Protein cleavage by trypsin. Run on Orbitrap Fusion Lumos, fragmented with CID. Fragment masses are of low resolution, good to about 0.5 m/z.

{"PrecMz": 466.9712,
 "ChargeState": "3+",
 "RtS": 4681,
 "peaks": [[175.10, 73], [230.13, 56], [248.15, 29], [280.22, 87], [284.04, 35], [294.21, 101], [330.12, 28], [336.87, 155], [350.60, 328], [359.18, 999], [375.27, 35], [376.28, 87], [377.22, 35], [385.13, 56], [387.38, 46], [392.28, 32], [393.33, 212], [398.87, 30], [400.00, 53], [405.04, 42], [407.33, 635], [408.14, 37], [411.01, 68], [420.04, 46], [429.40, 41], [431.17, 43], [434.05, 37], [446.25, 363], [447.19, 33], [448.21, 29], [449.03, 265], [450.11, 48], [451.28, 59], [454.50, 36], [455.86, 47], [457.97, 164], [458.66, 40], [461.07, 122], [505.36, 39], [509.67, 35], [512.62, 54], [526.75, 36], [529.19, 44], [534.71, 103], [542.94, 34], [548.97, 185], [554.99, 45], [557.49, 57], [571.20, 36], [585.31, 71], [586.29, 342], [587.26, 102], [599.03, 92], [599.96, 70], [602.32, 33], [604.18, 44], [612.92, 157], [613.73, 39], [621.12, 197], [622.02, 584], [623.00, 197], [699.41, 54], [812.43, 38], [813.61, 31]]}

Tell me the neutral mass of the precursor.
The calculation (m/z − 1.00728) × 3 returns 1397.892 Da.

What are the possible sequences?
[TMT6plex]-K[TMT6plex]LLPWQR [99%]

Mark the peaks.
y1 = 175.10, y5++ or b2++ = 350.60, prec-H2O+++ = 461.07, b5++ = 548.97, y4 = 586.29, b6++ = 612.92, y5 = 699.41, y6 = 812.43

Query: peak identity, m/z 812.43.
You are looking at y6 at m/z 812.43, which corresponds to the last 6 residues (LLPWQR), charge 1+.

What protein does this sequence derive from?
SURP and G-patch domain-containing protein 2 (SUGP2, Q8IX01), residues 673 to 679.

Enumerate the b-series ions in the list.
b5 and b6.

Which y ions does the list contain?
y1, y4, y5 and y6.